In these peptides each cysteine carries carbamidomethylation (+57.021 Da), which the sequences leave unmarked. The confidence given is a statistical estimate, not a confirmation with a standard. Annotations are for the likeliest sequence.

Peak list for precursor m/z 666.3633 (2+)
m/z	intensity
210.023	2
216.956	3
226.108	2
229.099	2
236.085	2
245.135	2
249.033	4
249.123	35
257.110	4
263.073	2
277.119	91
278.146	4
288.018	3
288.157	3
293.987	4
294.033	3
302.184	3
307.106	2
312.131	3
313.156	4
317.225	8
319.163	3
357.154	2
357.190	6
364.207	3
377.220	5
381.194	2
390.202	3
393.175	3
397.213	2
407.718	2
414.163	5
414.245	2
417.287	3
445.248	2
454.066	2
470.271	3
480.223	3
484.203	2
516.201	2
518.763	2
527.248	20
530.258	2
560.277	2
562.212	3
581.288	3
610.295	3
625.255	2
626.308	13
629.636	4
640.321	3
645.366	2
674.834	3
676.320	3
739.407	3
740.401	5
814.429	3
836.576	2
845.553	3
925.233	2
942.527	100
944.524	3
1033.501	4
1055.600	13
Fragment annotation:
- 942.527: y9
- 1055.600: y10 +I
- 277.119: b2 +FE
- 390.202: b3 +I
- 249.123: a2
- 414.163: internal PDSN
- 527.248: internal PDSNI
Top hit: FEIPDSNIVIGK [toss-up]

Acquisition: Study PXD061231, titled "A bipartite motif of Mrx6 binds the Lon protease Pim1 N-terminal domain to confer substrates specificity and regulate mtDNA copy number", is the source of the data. Biological source: Saccharomyces cerevisiae. Conditions of this sample: material: mitochondria. Proteins were cut into peptides with trypsin. The measurements were made on impact II. The software merged each recognised isotope cluster into one peak at charge 1.